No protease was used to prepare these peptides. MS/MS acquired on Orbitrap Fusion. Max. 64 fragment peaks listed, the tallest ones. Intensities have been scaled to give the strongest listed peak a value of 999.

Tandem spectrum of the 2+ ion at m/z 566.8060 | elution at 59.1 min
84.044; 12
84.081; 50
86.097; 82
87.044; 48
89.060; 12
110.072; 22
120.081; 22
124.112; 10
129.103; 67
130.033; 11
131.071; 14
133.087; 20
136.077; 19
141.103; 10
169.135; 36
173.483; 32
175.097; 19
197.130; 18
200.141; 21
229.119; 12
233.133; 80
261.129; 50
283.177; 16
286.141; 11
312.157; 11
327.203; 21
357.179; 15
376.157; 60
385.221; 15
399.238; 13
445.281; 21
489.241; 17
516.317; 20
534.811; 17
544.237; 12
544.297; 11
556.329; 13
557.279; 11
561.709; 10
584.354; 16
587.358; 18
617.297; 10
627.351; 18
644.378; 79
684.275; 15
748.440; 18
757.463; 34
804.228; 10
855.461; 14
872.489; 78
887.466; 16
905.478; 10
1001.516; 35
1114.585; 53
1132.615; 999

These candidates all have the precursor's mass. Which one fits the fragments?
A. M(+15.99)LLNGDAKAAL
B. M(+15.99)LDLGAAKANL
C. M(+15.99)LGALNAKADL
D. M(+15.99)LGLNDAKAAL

B: M(+15.99)LDLGAAKANL. Count the b and y ions that match: 3 for A, 12 for B, 3 for C and 3 for D.

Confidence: 0.99
Fragment ions: [(1132.615, "prec"), (86.097, "immonium L/I"), (233.133, "a2"), (644.378, "y7"), (872.489, "y9"), (376.157, "b3"), (84.081, "immonium K-17"), (261.129, "b2"), (1001.516, "b10"), (757.463, "y8"), (445.281, "y4"), (516.317, "y5"), (587.358, "y6"), (627.351, "y7-17"), (197.130, "b2-64"), (489.241, "b4"), (534.811, "prec-64^2"), (887.466, "b9"), (357.179, "internal DLGA"), (385.221, "internal AKAN"), (855.461, "y9-17"), (229.119, "y2-17"), (286.141, "internal DLG"), (312.157, "b3-64"), (617.297, "b6")]